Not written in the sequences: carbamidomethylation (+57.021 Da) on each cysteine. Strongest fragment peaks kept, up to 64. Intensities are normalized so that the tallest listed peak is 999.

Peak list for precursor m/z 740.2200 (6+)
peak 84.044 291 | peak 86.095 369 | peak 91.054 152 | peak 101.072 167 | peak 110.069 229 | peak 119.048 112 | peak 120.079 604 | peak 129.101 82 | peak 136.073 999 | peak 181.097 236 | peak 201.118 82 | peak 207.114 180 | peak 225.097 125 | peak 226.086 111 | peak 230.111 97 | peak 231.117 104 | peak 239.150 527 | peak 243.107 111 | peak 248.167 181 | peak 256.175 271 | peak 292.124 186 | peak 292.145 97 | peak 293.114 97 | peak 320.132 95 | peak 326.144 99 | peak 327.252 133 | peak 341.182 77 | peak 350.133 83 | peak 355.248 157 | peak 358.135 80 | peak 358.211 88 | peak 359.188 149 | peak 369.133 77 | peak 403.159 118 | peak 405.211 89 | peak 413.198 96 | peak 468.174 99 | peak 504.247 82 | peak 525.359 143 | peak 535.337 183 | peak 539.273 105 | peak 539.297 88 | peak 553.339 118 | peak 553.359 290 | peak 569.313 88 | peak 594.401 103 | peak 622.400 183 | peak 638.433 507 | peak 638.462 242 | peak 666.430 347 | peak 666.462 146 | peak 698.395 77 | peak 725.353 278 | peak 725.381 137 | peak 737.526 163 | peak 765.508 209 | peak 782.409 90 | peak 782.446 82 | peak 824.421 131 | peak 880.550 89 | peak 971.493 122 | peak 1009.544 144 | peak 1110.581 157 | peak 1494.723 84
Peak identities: 84.044 -> immonium E-H2O, 86.095 -> immonium L/I, 101.072 -> immonium Q, 110.069 -> immonium H, 120.079 -> b2-NH3^2+, 129.101 -> y1-H2O, 136.073 -> immonium Y, 225.097 -> int SH, 230.111 -> int QT, 239.150 -> b2-NH3, 243.107 -> int NQ, 248.167 -> y2, 256.175 -> b2, 293.114 -> int EY, 320.132 -> int DGF, 326.144 -> y5-NH3^2+, 327.252 -> a3, 350.133 -> int GEY, 355.248 -> b3, 358.135 -> int NQD, 358.211 -> y3-H2O, 359.188 -> y3-NH3, 405.211 -> int AVAY, 525.359 -> a5, 535.337 -> b5-H2O, 539.273 -> y4, 553.339 -> b5, 638.433 -> a6, 666.430 -> b6, 725.353 -> y6, 765.508 -> b7, 824.421 -> y7, 971.493 -> y8
Likeliest peptide: VRVPTIVNQDGFLCSHTVQNVRPLSDAVAYQFVGEYQTK - 90%
PTMs: only the fixed ones | Theoretical neutral mass: 4435.2383 Da | Precursor mass error: +8.6 ppm | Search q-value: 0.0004

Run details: Recorded for this sample: organism: Helicobacter pylori. The proteins had been digested by trypsin.